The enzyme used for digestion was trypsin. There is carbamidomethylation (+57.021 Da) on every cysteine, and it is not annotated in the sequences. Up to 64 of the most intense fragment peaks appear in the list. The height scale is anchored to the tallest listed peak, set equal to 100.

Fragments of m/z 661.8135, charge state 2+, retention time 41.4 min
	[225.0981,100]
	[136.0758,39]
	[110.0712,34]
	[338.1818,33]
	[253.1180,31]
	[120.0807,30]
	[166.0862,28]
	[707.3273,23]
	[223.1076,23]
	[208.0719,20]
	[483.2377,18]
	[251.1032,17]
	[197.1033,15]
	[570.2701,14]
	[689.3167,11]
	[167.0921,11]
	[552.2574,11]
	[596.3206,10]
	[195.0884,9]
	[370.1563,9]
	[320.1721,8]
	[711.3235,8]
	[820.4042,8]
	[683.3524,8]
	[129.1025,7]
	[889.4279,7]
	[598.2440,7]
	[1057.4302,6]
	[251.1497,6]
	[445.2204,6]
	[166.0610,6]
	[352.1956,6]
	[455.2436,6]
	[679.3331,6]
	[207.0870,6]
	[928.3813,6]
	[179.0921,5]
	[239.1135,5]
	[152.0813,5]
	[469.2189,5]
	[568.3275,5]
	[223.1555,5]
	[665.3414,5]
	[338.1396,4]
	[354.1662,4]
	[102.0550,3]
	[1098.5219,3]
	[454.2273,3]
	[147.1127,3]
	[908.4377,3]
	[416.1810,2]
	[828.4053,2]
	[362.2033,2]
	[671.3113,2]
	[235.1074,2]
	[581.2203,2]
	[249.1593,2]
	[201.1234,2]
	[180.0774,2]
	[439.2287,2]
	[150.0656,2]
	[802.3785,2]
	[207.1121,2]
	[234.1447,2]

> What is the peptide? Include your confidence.
SHLMTHISYSF
Probability correct: 99%

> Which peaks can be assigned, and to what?
110.0712 = imm(H), 120.0807 = imm(F), 136.0758 = imm(Y), 166.0862 = y1, 197.1033 = a2, 201.1234 = int(IS), 207.0870 = b2-18, 223.1076 = int(SY-28), 223.1555 = int(HL-28), 225.0981 = b2, 235.1074 = y2-18, 239.1135 = int(TH), 251.1032 = int(SY), 251.1497 = int(HL), 253.1180 = y2, 320.1721 = b3-18, 338.1818 = b3, 352.1956 = int(THI), 354.1662 = b6(2+), 370.1563 = int(MTH), 416.1810 = y3, 439.2287 = int(THIS), 445.2204 = b8-18(2+), 454.2273 = b8(2+), 469.2189 = b4, 483.2377 = int(HLMT), 552.2574 = b5-18, 570.2701 = b5, 679.3331 = a6, 689.3167 = b6-18, 707.3273 = b6, 820.4042 = b7, 889.4279 = b8-18, 1098.5219 = y9